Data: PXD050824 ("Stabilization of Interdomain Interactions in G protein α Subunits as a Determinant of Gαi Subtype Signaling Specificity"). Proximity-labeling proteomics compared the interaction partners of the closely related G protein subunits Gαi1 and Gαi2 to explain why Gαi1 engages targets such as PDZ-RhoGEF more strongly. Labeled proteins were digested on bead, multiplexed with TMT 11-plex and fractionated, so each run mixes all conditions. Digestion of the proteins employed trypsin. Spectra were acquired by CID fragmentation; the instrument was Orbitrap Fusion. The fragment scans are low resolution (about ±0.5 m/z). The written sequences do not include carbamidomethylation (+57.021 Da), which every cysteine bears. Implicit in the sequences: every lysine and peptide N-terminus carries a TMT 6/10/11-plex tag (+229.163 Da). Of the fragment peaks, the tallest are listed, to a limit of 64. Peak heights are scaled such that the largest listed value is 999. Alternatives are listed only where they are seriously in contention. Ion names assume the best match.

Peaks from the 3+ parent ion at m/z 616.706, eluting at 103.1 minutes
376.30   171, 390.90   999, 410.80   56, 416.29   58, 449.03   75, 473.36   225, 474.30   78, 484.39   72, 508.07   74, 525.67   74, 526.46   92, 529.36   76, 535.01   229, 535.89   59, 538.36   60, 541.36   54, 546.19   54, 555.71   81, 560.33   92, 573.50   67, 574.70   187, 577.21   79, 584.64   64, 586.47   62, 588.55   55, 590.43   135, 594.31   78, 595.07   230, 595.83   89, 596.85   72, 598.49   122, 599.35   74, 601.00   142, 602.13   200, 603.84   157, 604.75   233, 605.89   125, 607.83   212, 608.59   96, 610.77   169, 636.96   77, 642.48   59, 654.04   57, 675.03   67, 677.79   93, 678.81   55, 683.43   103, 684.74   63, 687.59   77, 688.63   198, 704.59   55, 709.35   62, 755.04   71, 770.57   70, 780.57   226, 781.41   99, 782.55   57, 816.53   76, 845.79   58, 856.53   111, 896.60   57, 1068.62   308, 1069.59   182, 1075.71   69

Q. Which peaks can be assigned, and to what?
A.
ion	m/z
y1	376.30
y2	473.36
y3	586.47
y4	683.43
y5	780.57
y5(2+)	390.90
y8(2+)	526.46
y10(2+)	603.84
b7	896.60
b8(2+)	484.39
b9	1068.62
b9(2+)	535.01
b12(2+)	688.63
parent-H2O(3+)	610.77
y2 iso1	474.30
y5 iso1	781.41
b9 iso1	1069.59

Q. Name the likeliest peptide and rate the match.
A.
- SQTPPGVATPPIPK, probability 0.99

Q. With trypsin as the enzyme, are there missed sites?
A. Missed cleavages: none.

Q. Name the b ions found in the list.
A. b7, b8, b9 and b12.

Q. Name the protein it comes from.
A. Mediator of RNA polymerase II transcription subunit 1 (MED1, Q15648), residues 1049 to 1062.

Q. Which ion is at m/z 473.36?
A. That's y2 at m/z 473.36, in other words the last 2 residues (PK), charge 1+.